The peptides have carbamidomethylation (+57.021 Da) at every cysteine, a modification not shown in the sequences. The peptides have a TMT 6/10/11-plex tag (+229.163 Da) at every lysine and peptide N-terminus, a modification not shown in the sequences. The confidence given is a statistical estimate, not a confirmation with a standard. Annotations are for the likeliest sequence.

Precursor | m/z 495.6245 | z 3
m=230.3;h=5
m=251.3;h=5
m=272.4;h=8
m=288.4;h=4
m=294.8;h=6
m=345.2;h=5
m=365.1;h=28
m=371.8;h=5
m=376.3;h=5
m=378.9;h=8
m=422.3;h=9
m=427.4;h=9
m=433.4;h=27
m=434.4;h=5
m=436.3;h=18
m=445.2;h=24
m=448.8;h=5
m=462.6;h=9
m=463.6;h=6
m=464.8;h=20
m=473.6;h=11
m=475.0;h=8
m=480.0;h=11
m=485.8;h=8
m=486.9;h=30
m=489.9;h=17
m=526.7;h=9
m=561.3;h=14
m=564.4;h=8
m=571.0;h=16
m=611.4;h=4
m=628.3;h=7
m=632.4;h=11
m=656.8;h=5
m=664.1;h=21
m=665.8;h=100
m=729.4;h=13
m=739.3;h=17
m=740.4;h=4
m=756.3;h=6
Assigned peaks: y1 +K = 376.3, y2 +G = 433.4, y3 +Q = 561.3, y4 +A = 632.4, y5 +P = 729.4, y5²⁺ = 365.1, y9²⁺ = 571.0, b1 +D = 345.2, b2²⁺ +R = 251.3, b3²⁺ +S = 294.8, b5 +PA = 756.3, b5²⁺ = 378.9, b6²⁺ +P = 427.4, b7²⁺ +A = 462.6, b8²⁺ +Q = 526.7, p-H2O³⁺ = 489.9, y2 iso1 = 434.4
Putative IDs:
- DRSPAPAQGK - secure
Modified residues: only the fixed ones
Precursor error: +0.3 ppm
Intensity explained: 36%
Bond coverage: 8 of 9
Source protein: Chromatin-remodeling complex ATPase chain Iswi (PAPYR_10354, A0ABQ8UDD0)
Taxon: Paratrimastix pyriformis
Observed mass: 1483.852 Da
Order taken from the database: P4-A5

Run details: This sample is of Paratrimastix pyriformis origin. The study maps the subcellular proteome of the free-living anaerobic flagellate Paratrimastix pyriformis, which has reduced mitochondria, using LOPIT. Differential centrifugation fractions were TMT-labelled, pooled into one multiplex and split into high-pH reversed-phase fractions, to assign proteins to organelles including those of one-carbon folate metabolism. Digestion enzyme: trypsin. Which instrument and fragmentation? Orbitrap Fusion and CID. Expect fragment mass errors of up to 0.5 m/z.